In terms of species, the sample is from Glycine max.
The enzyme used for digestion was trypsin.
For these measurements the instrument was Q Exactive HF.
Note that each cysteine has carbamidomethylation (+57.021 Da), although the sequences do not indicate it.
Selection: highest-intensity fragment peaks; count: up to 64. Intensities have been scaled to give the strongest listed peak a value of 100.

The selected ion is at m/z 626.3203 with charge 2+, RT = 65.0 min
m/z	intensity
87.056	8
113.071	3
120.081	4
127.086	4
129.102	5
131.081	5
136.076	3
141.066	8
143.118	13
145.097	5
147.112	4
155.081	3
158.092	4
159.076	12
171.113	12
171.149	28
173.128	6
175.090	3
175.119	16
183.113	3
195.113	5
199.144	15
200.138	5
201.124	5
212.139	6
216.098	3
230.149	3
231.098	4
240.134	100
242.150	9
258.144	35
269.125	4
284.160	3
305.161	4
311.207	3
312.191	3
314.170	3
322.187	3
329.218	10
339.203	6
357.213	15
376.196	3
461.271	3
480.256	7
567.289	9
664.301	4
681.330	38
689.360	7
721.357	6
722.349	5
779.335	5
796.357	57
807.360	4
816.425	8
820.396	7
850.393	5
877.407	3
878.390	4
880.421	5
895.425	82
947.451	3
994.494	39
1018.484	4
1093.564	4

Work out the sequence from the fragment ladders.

At charge 2+, a precursor m/z of 626.3203 gives a neutral mass of 1250.626 Da.

y ladder from the C-terminus, baseline water + proton = 19.018:
y1 175.119: +156.101 = R
y2 322.187: +147.068 = F
y4 480.256: +158.069 = a gap consistent with A + S, or G + T
y5 567.289: +87.033 = S
y6 681.330: +114.041 = N
y7 796.357: +115.027 = D
y8 895.425: +99.068 = V
y9 994.494: +99.069 = V
y10 1093.564: +99.070 = V
The last y ion falls 158.07 short of MH+, which corresponds to a gap consistent with A + S, or G + T

Beginning at a proton (1.007), read the b ions from the N-terminus:
b2 159.076: +158.069 = a gap consistent with A + S, or G + T
b3 258.144: +99.068 = V
b4 357.213: +99.069 = V

What the steps support is {158.069}VVVDNS{158.069}FR; they leave the rest open.

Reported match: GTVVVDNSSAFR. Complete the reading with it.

- GT: calculated 158.069, observed 158.069
- SA: calculated 158.069, observed 158.069
Total: 1250.626 Da calculated, 1250.626 Da from the precursor.

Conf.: 99%
Peak labels:
  175.119 y1
  322.187 y2
  480.256 y4
  567.289 y5
  681.330 y6
  796.357 y7
  895.425 y8
  994.494 y9
  1093.564 y10
  159.076 b2
  258.144 b3
  357.213 b4
  158.092 y1-NH3
  305.161 y2-NH3
  376.196 y3-NH3
  664.301 y6-NH3
  779.335 y7-NH3
  877.407 y8-H2O
  141.066 b2-H2O
  240.134 b3-H2O
  339.203 b4-H2O
  131.081 a2
  230.149 a3
  329.218 a4
  171.149 int. VV-CO
  173.128 int. TV-CO
  183.113 int. TV-H2O
  199.144 int. VV
  201.124 int. TV
  314.170 int. VVD
  87.056 Imm-N
  120.081 Imm-F